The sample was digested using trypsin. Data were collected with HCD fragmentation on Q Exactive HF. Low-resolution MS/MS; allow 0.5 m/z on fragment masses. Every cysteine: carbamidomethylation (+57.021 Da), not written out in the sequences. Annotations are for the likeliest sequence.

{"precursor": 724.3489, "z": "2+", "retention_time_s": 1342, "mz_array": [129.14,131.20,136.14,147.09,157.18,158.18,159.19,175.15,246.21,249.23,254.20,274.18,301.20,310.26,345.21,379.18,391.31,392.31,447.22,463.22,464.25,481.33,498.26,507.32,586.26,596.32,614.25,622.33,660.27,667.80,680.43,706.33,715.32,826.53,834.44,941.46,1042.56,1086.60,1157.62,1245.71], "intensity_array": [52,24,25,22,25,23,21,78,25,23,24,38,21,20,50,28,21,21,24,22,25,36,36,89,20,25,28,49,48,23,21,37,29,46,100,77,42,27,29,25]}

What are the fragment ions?
* 157.18 = y1-H2O
* 175.15 = y1
* 246.21 = y2 or a2
* 274.18 = b2
* 345.21 = b3
* 507.32 = y5
* 596.32 = b5-H2O
* 614.25 = b5
* 622.33 = y6
* 667.80 = y12²⁺
* 715.32 = parent-H2O²⁺
* 826.53 = b7
* 834.44 = y8
* 941.46 = b8
* 1086.60 = y10-NH3
* 1157.62 = y11-NH3

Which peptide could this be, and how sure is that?
- LCALRPDDSSSAR	99%

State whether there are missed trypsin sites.
Zero.